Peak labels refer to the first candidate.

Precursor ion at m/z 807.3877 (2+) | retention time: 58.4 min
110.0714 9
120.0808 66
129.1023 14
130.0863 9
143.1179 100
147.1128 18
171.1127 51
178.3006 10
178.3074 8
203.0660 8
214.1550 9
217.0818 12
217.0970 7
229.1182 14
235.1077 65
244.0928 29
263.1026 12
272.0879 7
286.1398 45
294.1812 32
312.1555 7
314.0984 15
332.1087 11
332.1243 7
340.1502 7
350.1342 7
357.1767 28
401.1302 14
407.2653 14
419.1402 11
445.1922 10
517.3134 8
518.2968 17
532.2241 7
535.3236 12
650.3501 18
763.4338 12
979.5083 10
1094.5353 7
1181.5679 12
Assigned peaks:
147.11 y1 +K
294.18 y2 +F
407.27 y3 +L
535.32 y4 +Q
650.35 y5 +D
763.43 y6 +I
979.51 y8 +SE
1094.54 y9 +D
1181.57 y10 +S
171.11 b2 +GL
286.14 b3 +D
129.10 y1-H2O
130.09 y1-NH3
517.31 y4-H2O
518.30 y4-NH3
143.12 a2
203.07 int. SD
217.08 int. SE
217.10 int. FS-H2O
229.12 int. LD
235.11 int. FS
244.09 int. DQ
263.10 int. DF
314.10 int. DSE-H2O
332.11 int. DSE
332.12 int. DFS-H2O
350.13 int. DFS
357.18 int. IDQ
419.14 int. SDSE
445.19 int. DSEI
120.08 imm(F)
Candidate: GLDFSDSEIDQLFK
Confidence: 0.99
Close rivals: nothing close
Calculated monoisotopic mass: 1612.7621 Da; Explained intensity: 90%; Protein: EF-hand domain-containing protein (O3P69_014047, A0AAW0SU72); Position in protein: 107-120

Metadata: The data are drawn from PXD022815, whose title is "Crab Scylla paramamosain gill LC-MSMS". Species of origin: Scylla paramamosain. Proteins were digested with trypsin. The instrument was Orbitrap Fusion Lumos, and the fragmentation method was HCD.